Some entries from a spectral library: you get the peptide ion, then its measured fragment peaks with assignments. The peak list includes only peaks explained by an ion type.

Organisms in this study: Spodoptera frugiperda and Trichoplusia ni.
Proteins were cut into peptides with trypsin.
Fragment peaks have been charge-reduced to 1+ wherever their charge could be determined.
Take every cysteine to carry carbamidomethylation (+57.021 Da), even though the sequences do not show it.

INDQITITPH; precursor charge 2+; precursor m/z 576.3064
    110.072	27 [immonium H]
    156.077	62 [y1]
    187.144	4 [internal-IT-CO]
    197.129	4 [internal-IT-H2O]
    200.139	7 [a2]
    211.108	9 [b2-NH3]
    215.139	9 [internal-IT]
    228.134	20 [b2]
    230.077	8 [internal-ND]
    235.119	41 [y2-H2O]
    244.093	16 [internal-DQ]
    253.130	100 [y2]
    336.166	6 [y3-H2O]
    343.162	15 [b3]
    354.177	17 [y3]
    358.136	16 [internal-NDQ]
    454.192	5 [b4-NH3]
    467.262	4 [y4]
    471.218	6 [b4]
    568.309	15 [y5]
    681.393	5 [y6]
Est. probability: 99%

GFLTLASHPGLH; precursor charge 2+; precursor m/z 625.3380
    110.072	42 [immonium H]
    120.081	41 [immonium F]
    156.077	54 [y1]
    177.102	52 [a2]
    187.144	24 [internal-LT-CO]
    197.128	10 [internal-LT-H2O]
    205.097	43 [b2]
    215.139	23 [internal-LT]
    225.098	5 [internal-SH]
    269.161	5 [y2]
    296.135	6 [internal-ASH]
    318.181	14 [b3]
    326.182	8 [y3]
    401.219	14 [b4-H2O]
    405.224	10 [y4-H2O]
    419.229	11 [b4]
    423.235	100 [y4]
    560.294	9 [y5]
    647.326	11 [y6]
    718.364	30 [y7]
    831.446	18 [y8]
    932.495	23 [y9]
Est. probability: 99%

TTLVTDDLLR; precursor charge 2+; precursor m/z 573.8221
    175.107	22 [a2]
    175.119	58 [y1]
    185.092	40 [b2-H2O]
    203.103	34 [b2]
    298.177	53 [b3-H2O]
    401.288	21 [y3]
    516.315	24 [y4]
    732.389	100 [y6]
    831.457	73 [y7]
    944.543	59 [y8]
Est. probability: 99%

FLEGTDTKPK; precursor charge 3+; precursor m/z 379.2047
    120.081	100 [immonium F]
    129.102	33 [y1-H2O]
    130.087	5 [y1-NH3]
    141.066	3 [internal-GT-H2O]
    147.113	8 [y1]
    159.077	3 [internal-GT]
    215.139	10 [internal-LE-CO]
    217.082	3 [internal-TD]
    226.155	8 [y2-H2O]
    230.150	6 [internal-TK]
    233.165	23 [a2]
    237.158	4 [y4²⁺]
    243.134	4 [internal-LE]
    244.166	28 [y2]
    261.160	4 [b2]
    372.261	5 [y3]
    375.151	4 [internal-GTDT]
    473.309	9 [y4]
    588.335	7 [y5]
    689.382	3 [y6]
    746.405	9 [y7]
    857.438	6 [y8-H2O]
Est. probability: 99%

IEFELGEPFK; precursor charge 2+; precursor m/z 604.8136
    120.081	49 [immonium F]
    129.102	14 [y1-H2O]
    130.086	11 [y1-NH3]
    147.113	25 [y1]
    187.071	6 [internal-GE]
    215.139	73 [a2]
    217.134	17 [internal-PF-CO]
    243.134	51 [b2]
    245.128	17 [internal-PF]
    249.124	18 [internal-EF-CO]
    277.119	23 [internal-EF]
    284.124	4 [internal-GEP]
    294.181	15 [y2]
    300.156	5 [internal-ELG]
    373.223	6 [y3-H2O]
    390.203	6 [b3]
    391.234	100 [y3]
    406.161	4 [internal-EFE]
    502.266	8 [y4-H2O]
    577.298	23 [y5]
    690.382	32 [y6]
    801.414	7 [y7-H2O]
    819.423	14 [y7]
    966.493	36 [y8]
    1077.525	4 [y9-H2O]
    1095.538	11 [y9]
Est. probability: 99%